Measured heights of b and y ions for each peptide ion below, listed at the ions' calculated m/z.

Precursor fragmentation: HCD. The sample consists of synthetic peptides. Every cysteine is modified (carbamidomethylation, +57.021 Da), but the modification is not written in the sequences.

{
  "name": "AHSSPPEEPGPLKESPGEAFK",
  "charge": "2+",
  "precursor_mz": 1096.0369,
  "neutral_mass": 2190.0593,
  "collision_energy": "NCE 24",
  "msms": [[209.103, 16, "b_2"], [296.135, 12, "b_3"], [365.218, 12, "y_3"], [383.167, 26, "b_4"], [648.335, 22, "y_6"], [706.315, 15, "b_7"], [735.367, 18, "y_7"], [835.358, 62, "b_8"], [864.410, 6, "y_8"], [904.957, 100, "y_17(2+)"], [913.931, 6, "b_18(2+)"], [932.411, 4, "b_9"], [948.473, 39, "y_18(2+)"], [949.450, 22, "b_19(2+)"], [989.432, 5, "b_10"], [991.989, 57, "y_19(2+)"], [992.505, 74, "y_9"], [1022.984, 26, "b_20(2+)"], [1060.518, 8, "y_20(2+)"], [1199.569, 4, "b_12"], [1356.716, 55, "y_13"], [1456.707, 7, "b_14"], [1485.758, 9, "y_14"], [1543.739, 7, "b_15"], [1808.906, 29, "y_17"], [1826.856, 6, "b_18"], [1982.971, 5, "y_19"]]
}

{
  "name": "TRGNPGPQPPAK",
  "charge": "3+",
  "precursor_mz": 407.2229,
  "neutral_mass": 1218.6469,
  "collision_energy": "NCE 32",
  "msms": [[147.113, 6, "y_1"], [215.114, 1, "b_4(2+)"], [218.150, 4, "y_2"], [258.156, 2, "b_2"], [263.640, 2, "b_5(2+)"], [292.151, 6, "b_6(2+)"], [315.203, 21, "y_3"], [319.187, 5, "y_6(2+)"], [412.255, 97, "y_4"], [429.220, 100, "b_4"], [540.314, 2, "y_5"], [583.295, 27, "b_6"], [637.367, 17, "y_6"], [694.388, 5, "y_7"], [808.406, 1, "b_8"]]
}

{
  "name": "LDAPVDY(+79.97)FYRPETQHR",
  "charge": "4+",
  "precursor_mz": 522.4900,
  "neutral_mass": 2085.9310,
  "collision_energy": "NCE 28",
  "msms": [[175.119, 4, "y_1"], [229.118, 32, "b_2"], [300.155, 7, "b_3"], [384.193, 1, "y_6(2+)"], [397.208, 2, "b_4"], [462.244, 4, "y_7(2+)"], [492.886, 1, "y_10(3+)"], [531.228, 5, "y_11(3+)"], [541.284, 1, "y_4"], [543.776, 8, "y_8(2+)"], [564.251, 8, "y_12(3+)"], [596.602, 100, "y_13(3+)"], [611.304, 1, "b_6"], [617.310, 11, "y_9(2+)"], [620.281, 12, "y_14(3+)"], [738.825, 15, "y_10(2+)"], [767.379, 6, "y_6"], [796.338, 58, "y_11(2+)"], [845.872, 34, "y_12(2+)"], [894.399, 11, "y_13(2+)"]]
}

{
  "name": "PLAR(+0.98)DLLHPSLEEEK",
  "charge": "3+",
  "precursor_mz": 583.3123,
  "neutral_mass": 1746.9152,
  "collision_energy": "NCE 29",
  "msms": [[147.113, 10, "y_1"], [211.144, 24, "b_2"], [276.155, 18, "y_2"], [282.181, 9, "b_3"], [405.198, 4, "y_3"], [416.208, 35, "y_7(2+)"], [439.266, 4, "b_4"], [459.264, 18, "b_8(2+)"], [484.738, 15, "y_8(2+)"], [534.241, 3, "y_4"], [551.306, 1, "b_10(2+)"], [554.293, 6, "b_5"], [597.822, 9, "y_10(2+)"], [607.848, 1, "b_11(2+)"], [647.325, 5, "y_5"], [655.335, 25, "y_11(2+)"], [667.377, 6, "b_6"], [672.370, 6, "b_12(2+)"], [733.878, 7, "y_12(2+)"], [734.357, 11, "y_6"], [736.891, 10, "b_13(2+)"], [769.396, 48, "y_13(2+)"], [780.461, 7, "b_7"], [801.412, 3, "b_14(2+)"], [825.938, 20, "y_14(2+)"], [831.409, 100, "y_7"], [917.520, 7, "b_8"], [968.468, 13, "y_8"], [1081.552, 3, "y_9"], [1309.663, 5, "y_11"]]
}

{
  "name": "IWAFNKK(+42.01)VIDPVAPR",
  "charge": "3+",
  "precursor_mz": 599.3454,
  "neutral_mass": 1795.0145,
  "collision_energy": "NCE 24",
  "msms": [[270.169, 18, "y_5(2+)"], [272.172, 18, "y_2"], [300.171, 26, "b_2"], [327.682, 8, "y_6(2+)"], [343.209, 4, "y_3"], [371.208, 8, "b_3"], [384.224, 1, "y_7(2+)"], [442.277, 4, "y_4"], [465.763, 7, "b_7(2+)"], [515.298, 12, "b_8(2+)"], [539.330, 56, "y_5"], [571.840, 2, "b_9(2+)"], [582.859, 3, "y_10(2+)"], [629.353, 9, "b_10(2+)"], [639.880, 7, "y_11(2+)"], [654.357, 25, "y_6"], [713.414, 22, "y_12(2+)"], [748.933, 100, "y_13(2+)"], [767.441, 15, "y_7"], [841.972, 21, "y_14(2+)"], [866.509, 4, "y_8"], [930.520, 6, "b_7"], [1029.588, 10, "b_8"], [1036.615, 4, "y_9"], [1142.672, 1, "b_9"], [1257.699, 5, "b_10"]]
}